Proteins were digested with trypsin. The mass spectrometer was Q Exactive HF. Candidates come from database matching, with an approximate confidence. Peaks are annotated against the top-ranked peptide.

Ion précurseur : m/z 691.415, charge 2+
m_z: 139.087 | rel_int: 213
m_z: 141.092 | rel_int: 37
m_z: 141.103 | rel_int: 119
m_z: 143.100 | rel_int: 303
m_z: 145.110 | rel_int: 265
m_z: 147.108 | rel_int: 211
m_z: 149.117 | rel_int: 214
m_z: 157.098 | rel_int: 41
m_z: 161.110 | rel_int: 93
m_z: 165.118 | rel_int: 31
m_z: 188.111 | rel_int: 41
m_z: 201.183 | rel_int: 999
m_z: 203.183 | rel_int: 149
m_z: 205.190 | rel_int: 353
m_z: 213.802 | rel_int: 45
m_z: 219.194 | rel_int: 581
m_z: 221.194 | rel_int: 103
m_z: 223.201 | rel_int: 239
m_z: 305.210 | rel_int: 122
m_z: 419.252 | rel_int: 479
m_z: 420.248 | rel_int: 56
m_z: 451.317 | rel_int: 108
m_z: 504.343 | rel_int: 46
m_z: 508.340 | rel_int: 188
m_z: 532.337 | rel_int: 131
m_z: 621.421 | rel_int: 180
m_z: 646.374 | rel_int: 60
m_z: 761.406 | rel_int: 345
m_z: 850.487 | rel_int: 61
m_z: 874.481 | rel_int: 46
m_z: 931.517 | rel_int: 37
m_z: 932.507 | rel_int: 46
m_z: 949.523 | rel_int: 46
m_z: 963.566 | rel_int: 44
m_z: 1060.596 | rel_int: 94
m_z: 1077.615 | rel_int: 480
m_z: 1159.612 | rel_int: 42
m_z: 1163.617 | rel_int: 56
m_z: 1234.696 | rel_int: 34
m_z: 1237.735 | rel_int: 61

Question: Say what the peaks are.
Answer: 451.317 y1, 508.340 y2, 621.421 y3, 850.487 y5, 963.566 y6, 419.252 b1, 532.337 b2, 646.374 b3, 761.406 b4, 874.481 b5, 931.517 b6, 504.343 a2, 305.210 intact tag

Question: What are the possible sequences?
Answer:
* (itraq8)-NLNDLGK(itraq8) (prob. 99%)

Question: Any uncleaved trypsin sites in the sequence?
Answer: There are none.

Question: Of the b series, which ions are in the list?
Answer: b1, b2, b3, b4, b5 and b6.

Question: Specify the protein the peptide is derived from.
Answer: Multifunctional fusion protein (A0A3Q1FBZ5), residues 77 to 83.

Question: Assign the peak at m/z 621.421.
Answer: The peak at m/z 621.421 belongs to y3, i.e. the last 3 residues (LGK), charge 1+.